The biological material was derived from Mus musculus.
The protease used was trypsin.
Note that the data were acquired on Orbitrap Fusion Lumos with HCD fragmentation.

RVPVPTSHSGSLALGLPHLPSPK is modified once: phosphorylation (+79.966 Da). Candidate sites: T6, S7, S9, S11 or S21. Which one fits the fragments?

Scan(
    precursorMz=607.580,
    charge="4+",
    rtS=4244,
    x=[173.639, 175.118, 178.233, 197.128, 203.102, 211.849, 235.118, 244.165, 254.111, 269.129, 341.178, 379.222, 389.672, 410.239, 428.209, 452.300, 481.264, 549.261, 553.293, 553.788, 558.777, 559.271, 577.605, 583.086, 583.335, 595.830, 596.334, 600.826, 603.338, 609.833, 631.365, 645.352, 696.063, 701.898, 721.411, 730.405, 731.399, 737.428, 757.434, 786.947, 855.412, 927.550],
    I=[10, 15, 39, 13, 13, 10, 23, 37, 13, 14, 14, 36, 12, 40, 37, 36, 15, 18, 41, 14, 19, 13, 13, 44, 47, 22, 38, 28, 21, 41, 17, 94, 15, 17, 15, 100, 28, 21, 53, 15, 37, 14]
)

So it is S21: RVPVPTSHSGSLALGLPHLPS(ph)PK. For b12++ at 609.833, b13++ at 645.352 and b15++ at 730.405, S21 gives a match and placement on S11 gives none. The assignment to S21 agrees with b12++ at 609.833, b13++ at 645.352 and b15++ at 730.405, while the assignment to S9 does not. It is S21, and not S7, that fits b12++ at 609.833, b13++ at 645.352 and b15++ at 730.405.

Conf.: confident
Assignments: [(197.128, "internal-VP"), (235.118, "internal-PH"), (244.165, "y2"), (379.222, "y7-H3PO4++"), (410.239, "y4-H3PO4"), (428.209, "y7++"), (452.300, "b4"), (481.264, "b9++"), (553.293, "b11++"), (583.086, "precursor-H3PO4++++"), (583.335, "precursor-H3PO4++++ isotope"), (600.826, "b12-H2O++"), (609.833, "b12++"), (645.352, "b13++"), (701.898, "b14++"), (730.405, "b15++"), (737.428, "b7"), (757.434, "y7-H3PO4"), (786.947, "b16++"), (855.412, "y7"), (927.550, "y9-H3PO4")]